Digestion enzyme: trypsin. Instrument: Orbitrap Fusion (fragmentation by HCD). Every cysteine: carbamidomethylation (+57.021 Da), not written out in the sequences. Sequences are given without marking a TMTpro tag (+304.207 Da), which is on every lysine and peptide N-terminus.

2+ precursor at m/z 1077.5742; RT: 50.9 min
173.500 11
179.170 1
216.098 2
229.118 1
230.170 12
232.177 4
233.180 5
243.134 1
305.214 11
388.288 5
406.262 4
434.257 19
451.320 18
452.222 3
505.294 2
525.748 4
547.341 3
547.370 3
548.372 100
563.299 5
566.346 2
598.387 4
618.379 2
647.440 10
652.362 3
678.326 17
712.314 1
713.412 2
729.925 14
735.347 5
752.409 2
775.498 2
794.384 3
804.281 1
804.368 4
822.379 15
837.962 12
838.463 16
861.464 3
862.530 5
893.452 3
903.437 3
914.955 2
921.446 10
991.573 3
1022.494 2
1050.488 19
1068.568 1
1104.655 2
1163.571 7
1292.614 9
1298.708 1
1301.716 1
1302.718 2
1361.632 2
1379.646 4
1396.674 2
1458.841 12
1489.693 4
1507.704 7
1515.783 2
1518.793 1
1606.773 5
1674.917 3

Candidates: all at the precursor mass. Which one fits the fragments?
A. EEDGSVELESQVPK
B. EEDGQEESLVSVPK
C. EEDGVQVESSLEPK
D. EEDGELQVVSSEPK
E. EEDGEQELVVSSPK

EEDGSVELESQVPK (A). Matching the b and y ions to the spectrum gives 19 for A, 9 for B, 7 for C, 7 for D and 7 for E.

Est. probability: 0.99
Identified fragments:
mz,ion
216.10,internal SQ
229.12,internal VE
243.13,internal EL
305.21,cleaved tag
406.26,a1+
434.26,b1+
451.32,y1+
548.37,y2+
563.30,b2+
647.44,y3+
678.33,b3+
735.35,b4+
775.50,y4+
794.38,a5+
804.37,b5-H2O+
822.38,b5+
862.53,y5+
893.45,a6+
903.44,b6-H2O+
921.45,b6+
991.57,y6+
1022.49,a7+
1050.49,b7+
1068.57,p-H2O++
1104.66,y7+
1163.57,b8+
1292.61,b9+
1361.63,b10-H2O+
1379.65,b10+
1489.69,b11-H2O+
1507.70,b11+
1606.77,b12+